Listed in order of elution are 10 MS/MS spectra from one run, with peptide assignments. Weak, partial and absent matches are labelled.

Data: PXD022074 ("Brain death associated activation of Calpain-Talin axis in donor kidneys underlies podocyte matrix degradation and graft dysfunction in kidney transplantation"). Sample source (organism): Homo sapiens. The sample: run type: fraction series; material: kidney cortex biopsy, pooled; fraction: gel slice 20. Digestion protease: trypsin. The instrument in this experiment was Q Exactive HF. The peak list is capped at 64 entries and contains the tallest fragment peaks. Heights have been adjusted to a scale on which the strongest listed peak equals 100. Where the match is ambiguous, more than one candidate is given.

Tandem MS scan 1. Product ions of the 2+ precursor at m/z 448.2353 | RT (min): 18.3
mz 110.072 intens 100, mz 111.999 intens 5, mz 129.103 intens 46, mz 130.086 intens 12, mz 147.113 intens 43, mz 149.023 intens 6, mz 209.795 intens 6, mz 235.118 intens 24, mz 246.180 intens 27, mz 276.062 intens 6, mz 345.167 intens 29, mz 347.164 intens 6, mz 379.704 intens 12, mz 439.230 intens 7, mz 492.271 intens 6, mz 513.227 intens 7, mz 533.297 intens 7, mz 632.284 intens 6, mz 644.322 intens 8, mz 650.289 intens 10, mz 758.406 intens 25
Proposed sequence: HPQGTEVK (prob. 0.99)
Peak identities: 110.072 immonium H; 129.103 y1-H2O; 130.086 y1-NH3; 147.113 y1; 235.118 b2; 246.180 y2; 345.167 b3-H2O; 379.704 y7(2+); 439.230 prec-H2O(2+); 513.227 int. PQGTE; 533.297 y5; 632.284 b6-H2O; 644.322 y6-NH3; 650.289 b6; 758.406 y7

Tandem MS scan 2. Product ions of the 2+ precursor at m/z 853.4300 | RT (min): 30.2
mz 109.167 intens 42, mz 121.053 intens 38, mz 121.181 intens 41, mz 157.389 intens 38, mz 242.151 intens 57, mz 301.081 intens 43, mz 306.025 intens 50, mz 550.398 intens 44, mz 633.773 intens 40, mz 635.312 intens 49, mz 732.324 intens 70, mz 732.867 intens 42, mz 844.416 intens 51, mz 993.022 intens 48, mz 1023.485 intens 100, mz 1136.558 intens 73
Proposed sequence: LQEAQLYKEEGNQR (prob. 0.90)
Peak identities: 242.151 b2; 732.324 y6; 732.867 y12(2+); 844.416 prec-H2O(2+); 1023.485 y8; 1136.558 y9

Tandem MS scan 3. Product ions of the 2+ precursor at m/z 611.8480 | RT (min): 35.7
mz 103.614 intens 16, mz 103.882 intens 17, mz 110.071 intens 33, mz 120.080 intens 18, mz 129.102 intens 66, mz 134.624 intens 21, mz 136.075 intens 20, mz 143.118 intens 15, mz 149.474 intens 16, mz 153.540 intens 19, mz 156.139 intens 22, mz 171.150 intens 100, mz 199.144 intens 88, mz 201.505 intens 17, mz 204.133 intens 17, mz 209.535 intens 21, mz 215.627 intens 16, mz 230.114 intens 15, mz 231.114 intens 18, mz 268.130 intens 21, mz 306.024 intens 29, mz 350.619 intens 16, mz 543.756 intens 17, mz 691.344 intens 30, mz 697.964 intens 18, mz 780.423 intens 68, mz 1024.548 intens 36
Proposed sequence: VVMLGKEYVGK (prob. 0.90)
Peak identities: 129.102 y1-H2O; 136.075 immonium Y; 171.150 a2; 199.144 b2; 204.133 y2; 231.114 int. VM; 780.423 y7; 1024.548 y9

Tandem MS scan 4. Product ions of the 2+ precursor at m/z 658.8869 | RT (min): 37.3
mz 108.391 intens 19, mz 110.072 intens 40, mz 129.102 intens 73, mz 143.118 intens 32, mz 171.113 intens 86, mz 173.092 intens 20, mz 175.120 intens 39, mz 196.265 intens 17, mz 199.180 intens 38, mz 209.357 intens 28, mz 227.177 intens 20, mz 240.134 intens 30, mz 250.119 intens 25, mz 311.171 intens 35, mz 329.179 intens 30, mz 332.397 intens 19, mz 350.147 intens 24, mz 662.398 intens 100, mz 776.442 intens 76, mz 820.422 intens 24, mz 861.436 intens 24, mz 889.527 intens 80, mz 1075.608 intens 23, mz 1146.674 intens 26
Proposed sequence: VAASVLNPYVKR (prob. 0.99)
Peak identities: 143.118 a2; 171.113 b2; 175.120 y1; 311.171 b4-H2O; 329.179 b4; 662.398 y5; 776.442 y6; 889.527 y7; 1146.674 y10

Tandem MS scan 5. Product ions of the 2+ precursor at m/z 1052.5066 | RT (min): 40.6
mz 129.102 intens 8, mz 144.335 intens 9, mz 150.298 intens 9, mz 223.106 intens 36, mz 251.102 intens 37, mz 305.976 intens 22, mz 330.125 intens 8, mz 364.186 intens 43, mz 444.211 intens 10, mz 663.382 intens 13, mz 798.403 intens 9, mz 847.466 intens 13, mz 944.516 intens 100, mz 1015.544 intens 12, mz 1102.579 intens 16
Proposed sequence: SYLMTNYESAPPSPQYKK (prob. 0.90)
Peak identities: 129.102 y1-H2O; 223.106 a2; 251.102 b2; 364.186 b3; 663.382 y5; 847.466 y7; 944.516 y8; 1102.579 y10

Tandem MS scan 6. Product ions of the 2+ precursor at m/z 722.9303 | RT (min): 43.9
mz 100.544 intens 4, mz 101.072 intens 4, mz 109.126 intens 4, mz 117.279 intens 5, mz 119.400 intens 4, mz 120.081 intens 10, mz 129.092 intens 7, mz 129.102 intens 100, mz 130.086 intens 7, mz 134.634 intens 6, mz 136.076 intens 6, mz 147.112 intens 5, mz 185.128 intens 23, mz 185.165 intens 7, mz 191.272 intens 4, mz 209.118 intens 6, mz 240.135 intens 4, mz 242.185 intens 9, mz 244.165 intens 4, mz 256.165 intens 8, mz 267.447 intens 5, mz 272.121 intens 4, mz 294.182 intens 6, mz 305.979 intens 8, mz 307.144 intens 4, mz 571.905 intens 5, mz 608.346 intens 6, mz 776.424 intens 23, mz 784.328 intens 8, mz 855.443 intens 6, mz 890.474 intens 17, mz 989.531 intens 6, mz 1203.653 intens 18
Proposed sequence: LKTLVNPANVTFK (prob. 0.99)
Peak identities: 120.081 immonium F; 129.102 y1-H2O; 130.086 y1-NH3; 147.112 y1; 242.185 b2; 294.182 y2; 608.346 y5; 776.424 y7; 890.474 y8; 989.531 y9; 1203.653 y11

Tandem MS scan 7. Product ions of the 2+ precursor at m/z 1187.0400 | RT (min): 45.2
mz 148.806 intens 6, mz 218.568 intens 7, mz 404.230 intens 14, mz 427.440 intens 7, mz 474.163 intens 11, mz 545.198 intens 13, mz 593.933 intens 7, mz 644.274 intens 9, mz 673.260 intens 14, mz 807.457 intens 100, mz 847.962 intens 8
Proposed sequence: [Acetyl]-MENGAVYSPTTEEDPGPARGPR (prob. 0.60) / something unlisted (prob. 0.40)
Peak identities: 474.163 b4; 545.198 b5; 644.274 b6; 807.457 y8

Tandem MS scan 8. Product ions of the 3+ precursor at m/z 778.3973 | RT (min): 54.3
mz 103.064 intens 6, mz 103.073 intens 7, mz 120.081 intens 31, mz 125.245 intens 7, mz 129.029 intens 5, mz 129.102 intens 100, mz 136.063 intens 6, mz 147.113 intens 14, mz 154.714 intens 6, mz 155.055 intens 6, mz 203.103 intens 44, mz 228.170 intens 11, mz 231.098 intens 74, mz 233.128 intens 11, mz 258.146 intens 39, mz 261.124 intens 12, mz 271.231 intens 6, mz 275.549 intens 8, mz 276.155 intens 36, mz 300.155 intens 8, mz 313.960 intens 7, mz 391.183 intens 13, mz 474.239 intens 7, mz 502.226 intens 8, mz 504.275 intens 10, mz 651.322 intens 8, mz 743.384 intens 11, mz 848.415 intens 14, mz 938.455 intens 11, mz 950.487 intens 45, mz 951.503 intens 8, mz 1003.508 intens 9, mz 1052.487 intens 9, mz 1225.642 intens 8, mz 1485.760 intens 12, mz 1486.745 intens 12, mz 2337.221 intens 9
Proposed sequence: TEVKDFQPYFKGEIFLDEK (prob. 0.99)
Peak identities: 120.081 immonium F; 129.102 y1-H2O; 147.113 y1; 203.103 a2; 228.170 int. VK; 231.098 b2; 233.128 int. PY-CO; 258.146 y2-H2O; 261.124 int. PY; 276.155 y2; 300.155 int. GEI; 391.183 y3; 743.384 y12(2+); 848.415 b7; 938.455 y15(2+); 950.487 y8; 1225.642 y10; 1485.760 y12

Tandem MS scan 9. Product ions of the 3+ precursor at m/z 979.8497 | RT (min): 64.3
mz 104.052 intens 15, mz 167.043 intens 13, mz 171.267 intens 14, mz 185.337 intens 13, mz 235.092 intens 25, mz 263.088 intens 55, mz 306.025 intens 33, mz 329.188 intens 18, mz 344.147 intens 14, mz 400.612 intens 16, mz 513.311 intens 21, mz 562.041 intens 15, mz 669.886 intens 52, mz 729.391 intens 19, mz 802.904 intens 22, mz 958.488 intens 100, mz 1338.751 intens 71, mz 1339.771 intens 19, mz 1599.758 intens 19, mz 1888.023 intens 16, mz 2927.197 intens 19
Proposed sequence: MMITSQDVLHSWAVPTLGLKTDAIPGR (prob. 0.60) / something unlisted (prob. 0.40)
Peak identities: 104.052 immonium M; 235.092 a2; 263.088 b2; 329.188 y3; 513.311 y5; 669.886 y13(2+); 729.391 y7; 1338.751 y13; 1599.758 b14

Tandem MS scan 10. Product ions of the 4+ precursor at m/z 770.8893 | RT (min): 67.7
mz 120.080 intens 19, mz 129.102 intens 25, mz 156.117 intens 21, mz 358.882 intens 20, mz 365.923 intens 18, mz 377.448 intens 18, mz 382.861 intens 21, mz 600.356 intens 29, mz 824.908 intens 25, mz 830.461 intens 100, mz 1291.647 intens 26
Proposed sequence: MKNLIPFDQMTIEDLNEAFPETKLDK (prob. 0.60) / something unlisted (prob. 0.40)
Peak identities: 120.080 immonium F; 129.102 y1-H2O; 600.356 b5; 824.908 y14(2+); 830.461 y7; 1291.647 y11